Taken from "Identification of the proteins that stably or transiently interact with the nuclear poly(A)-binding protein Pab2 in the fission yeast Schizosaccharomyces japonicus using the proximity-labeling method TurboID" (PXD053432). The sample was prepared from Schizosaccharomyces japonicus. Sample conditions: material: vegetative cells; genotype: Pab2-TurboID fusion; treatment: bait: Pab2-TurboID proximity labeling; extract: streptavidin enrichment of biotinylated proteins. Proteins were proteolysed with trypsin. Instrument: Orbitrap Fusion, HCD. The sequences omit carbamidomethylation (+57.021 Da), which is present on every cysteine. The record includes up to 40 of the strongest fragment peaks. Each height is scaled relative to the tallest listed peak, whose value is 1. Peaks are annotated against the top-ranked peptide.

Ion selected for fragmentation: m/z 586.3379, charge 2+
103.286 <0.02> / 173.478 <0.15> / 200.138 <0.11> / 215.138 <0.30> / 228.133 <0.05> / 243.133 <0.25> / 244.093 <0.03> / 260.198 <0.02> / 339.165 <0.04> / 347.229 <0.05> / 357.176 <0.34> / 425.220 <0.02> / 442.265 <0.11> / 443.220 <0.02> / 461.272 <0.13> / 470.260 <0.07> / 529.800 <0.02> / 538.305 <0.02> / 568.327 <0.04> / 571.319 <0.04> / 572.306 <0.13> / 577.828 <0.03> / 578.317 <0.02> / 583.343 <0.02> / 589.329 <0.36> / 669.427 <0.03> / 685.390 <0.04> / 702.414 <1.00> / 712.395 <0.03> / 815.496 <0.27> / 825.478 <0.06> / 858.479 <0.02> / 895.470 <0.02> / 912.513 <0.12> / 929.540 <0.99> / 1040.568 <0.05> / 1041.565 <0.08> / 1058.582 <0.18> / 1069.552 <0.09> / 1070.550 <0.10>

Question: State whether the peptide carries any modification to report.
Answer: None.

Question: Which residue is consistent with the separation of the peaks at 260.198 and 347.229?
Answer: The separation is 87.031, consistent with serine (S) at residue mass 87.032.

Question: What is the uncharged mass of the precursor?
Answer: 1170.661 Da [(m/z − 1.00728) × 2].

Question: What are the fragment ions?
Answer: 260.20 -> y2 +LK, 347.23 -> y3 +S, 461.27 -> y4 +N, 589.33 -> y5 +Q, 702.41 -> y6 +L, 815.50 -> y7 +I, 929.54 -> y8 +N, 1058.58 -> y9 +E, 529.80 -> y9^2, 243.13 -> b2 +LE, 357.18 -> b3 +N, 470.26 -> b4 +I, 583.34 -> b5 +L, 571.32 -> y5-H2O, 572.31 -> y5-NH3, 685.39 -> y6-NH3, 912.51 -> y8-NH3, 1040.57 -> y9-H2O, 1041.57 -> y9-NH3, 339.17 -> b3-H2O, 215.14 -> a2, 442.27 -> a4, 577.83 -> precursor-NH3^2, 200.14 -> NI-CO internal, 228.13 -> NI internal, 244.09 -> EN internal

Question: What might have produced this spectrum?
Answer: LENILQNSLK
Confidence: very high, 99%